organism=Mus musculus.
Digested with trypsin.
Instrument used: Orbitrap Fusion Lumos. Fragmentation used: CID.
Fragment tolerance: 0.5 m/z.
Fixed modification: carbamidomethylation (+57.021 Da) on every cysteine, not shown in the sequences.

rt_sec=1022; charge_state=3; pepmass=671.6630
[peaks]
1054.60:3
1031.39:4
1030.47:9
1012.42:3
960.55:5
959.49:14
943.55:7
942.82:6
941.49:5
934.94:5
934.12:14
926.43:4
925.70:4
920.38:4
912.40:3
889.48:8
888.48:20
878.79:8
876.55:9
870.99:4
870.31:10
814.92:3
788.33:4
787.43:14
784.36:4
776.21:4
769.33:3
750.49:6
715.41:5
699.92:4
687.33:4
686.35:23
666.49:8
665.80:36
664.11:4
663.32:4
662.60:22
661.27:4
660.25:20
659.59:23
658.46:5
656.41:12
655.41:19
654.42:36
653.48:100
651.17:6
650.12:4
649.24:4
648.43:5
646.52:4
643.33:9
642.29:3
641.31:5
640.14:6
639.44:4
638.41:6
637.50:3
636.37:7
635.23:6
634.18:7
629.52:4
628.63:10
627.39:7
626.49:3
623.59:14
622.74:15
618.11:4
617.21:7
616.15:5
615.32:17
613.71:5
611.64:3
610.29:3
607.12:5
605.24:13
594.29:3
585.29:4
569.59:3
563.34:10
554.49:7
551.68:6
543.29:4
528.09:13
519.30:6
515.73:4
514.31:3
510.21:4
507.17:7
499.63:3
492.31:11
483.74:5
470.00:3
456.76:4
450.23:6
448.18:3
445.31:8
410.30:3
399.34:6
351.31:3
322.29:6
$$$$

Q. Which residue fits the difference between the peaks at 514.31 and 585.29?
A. The distance between the peaks is 70.98, which fits the residue mass of alanine (A), 71.04.

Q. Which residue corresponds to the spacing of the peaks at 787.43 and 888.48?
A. The two peaks differ by 101.05; this matches threonine (T), residue mass 101.05.

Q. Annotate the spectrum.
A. 399.34: y3; 492.31: b9++; 514.31: b4; 528.09: b10++; 563.34: b11++; 585.29: b5; 615.32: y5; 616.15: y5 M+1; 638.41: b6-H2O; 665.80: p-H2O+++; 686.35: y6; 687.33: y6 M+1; 784.36: b7; 787.43: y7; 788.33: y7 M+1; 876.55: b17++; 888.48: y8; 889.48: y8 M+1; 912.40: b8; 934.12: y18-H2O++; 959.49: y9; 960.55: y9 M+1; 1030.47: y10; 1031.39: y10 M+1; 1054.60: b10

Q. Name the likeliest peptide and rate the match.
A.
1. KQQEAAQQAAATTASEHSR [high, 99%]

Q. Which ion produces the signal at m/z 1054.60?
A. The peak at m/z 1054.60 is b10: the first 10 residues (KQQEAAQQAA), charge 1+.

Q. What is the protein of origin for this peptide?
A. Sodium channel protein type 1 subunit alpha (Scn1a, A2APX8), residues 453 to 471.

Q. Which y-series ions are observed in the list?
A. y3, y5, y6, y7, y8, y9 and y10.

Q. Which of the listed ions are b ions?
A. b4, b5, b7, b8, b9, b10, b11 and b17.